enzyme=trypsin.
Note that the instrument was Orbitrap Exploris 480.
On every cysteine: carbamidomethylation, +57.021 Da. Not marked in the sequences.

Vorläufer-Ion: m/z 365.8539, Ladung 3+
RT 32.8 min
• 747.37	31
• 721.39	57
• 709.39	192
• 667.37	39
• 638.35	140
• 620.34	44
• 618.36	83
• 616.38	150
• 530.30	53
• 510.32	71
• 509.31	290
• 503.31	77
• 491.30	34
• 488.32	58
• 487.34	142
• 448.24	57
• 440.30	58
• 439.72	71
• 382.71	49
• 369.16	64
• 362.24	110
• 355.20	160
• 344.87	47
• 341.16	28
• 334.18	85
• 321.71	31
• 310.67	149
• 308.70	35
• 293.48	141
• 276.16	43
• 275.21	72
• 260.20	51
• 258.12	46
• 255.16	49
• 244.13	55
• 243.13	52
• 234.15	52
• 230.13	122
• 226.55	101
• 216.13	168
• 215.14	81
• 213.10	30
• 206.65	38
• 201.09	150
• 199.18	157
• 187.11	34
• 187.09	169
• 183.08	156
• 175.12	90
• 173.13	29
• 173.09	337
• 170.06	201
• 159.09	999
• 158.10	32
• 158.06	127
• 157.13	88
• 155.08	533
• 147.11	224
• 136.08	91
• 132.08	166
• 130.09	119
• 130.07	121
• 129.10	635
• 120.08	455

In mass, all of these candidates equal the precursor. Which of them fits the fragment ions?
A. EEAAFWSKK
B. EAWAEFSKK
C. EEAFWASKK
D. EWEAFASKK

B; EAWAEFSKK. For the b and y ions, the match counts are 3 for A, 9 for B, 3 for C and 3 for D.

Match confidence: 99%
Peak annotations: 159.09 [immonium W], 129.10 [y(1)-H2O+], 120.08 [immonium F], 173.09 [a(2)+], 509.31 [y(4)+], 147.11 [y(1)+], 709.39 [y(6)+], 216.13 [internal SK], 355.20 [y(6)++], 183.08 [b(2)-H2O+], 201.09 [b(2)+], 310.67 [y(5)-H2O++], 638.35 [y(5)+], 130.09 [y(1)-NH3+], 362.24 [y(3)+], 275.21 [y(2)+], 439.72 [y(7)-NH3++], 369.16 [b(3)-H2O+], 255.16 [y(4)++], 620.34 [y(5)-H2O+], 491.30 [y(4)-H2O+]